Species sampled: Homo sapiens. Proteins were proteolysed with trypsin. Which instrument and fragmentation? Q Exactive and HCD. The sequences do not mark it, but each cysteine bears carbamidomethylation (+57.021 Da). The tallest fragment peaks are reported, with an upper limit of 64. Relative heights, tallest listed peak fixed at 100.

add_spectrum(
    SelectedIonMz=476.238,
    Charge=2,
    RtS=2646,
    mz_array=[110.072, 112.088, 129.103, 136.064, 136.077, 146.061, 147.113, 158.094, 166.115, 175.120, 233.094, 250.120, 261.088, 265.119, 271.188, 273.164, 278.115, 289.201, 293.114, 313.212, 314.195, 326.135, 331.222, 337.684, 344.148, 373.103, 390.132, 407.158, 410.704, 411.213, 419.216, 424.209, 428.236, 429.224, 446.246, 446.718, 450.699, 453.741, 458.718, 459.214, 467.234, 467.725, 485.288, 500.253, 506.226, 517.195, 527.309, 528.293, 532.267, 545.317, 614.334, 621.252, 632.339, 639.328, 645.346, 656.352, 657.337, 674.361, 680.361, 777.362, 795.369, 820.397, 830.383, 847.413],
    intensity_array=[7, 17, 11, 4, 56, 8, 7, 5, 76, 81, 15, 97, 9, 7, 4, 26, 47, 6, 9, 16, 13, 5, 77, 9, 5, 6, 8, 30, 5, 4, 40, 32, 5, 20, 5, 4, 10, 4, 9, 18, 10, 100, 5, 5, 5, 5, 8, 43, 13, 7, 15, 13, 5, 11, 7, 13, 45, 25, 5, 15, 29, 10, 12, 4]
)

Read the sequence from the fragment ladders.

The precursor has m/z 476.238 and charge 2+, which gives a neutral mass of 950.461 Da.

Stepping through the y ions from the C-terminus, beginning from water plus a proton (19.018):
y1 175.120: +156.102 = R
y2 331.222: +156.102 = R
y3 446.246: +115.024 = D
y4 545.317: +99.071 = V
y5 674.361: +129.044 = E
From the last y ion to the intact peptide (MH+): 277.11 = possibly N + Y (order not shown)

Reading from the N-terminal end, the b series starts at a proton (1.007):
b2 278.115: +277.108 = possibly N + Y (order not shown)
b3 407.158: +129.043 = E
b4 506.226: +99.068 = V
b5 621.252: +115.026 = D
b6 777.362: +156.110 = R
From the final b ion to the whole peptide (MH+ minus water): 156.10 = R

What the steps support is {277.108}EVDRR; they leave the rest open.

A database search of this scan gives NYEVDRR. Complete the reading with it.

NY weighs 277.106, for the gap of 277.108.
The peptide's calculated mass is 950.457 Da.

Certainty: firm, 99%
Marked peaks:
immonium R-NH3 112.088
immonium Y 136.077
y1-NH3 158.094
y1 175.120
a2 250.120
b2-NH3 261.088
internal YE-CO 265.119
y4²⁺ 273.164
b2 278.115
internal YE 293.114
y2-H2O 313.212
y2-NH3 314.195
internal EVD-H2O 326.135
y2 331.222
y5²⁺ 337.684
internal EVD 344.148
b3-NH3 390.132
b3 407.158
y6-NH3²⁺ 410.704
y6²⁺ 419.216
y3-H2O 428.236
y3-NH3 429.224
y3 446.246
precursor-H2O²⁺ 467.234
precursor-NH3²⁺ 467.725
b4 506.226
y4-H2O 527.309
y4-NH3 528.293
y4 545.317
b5 621.252
y5-H2O 656.352
y5-NH3 657.337
y5 674.361
b6 777.362
y6-NH3 820.397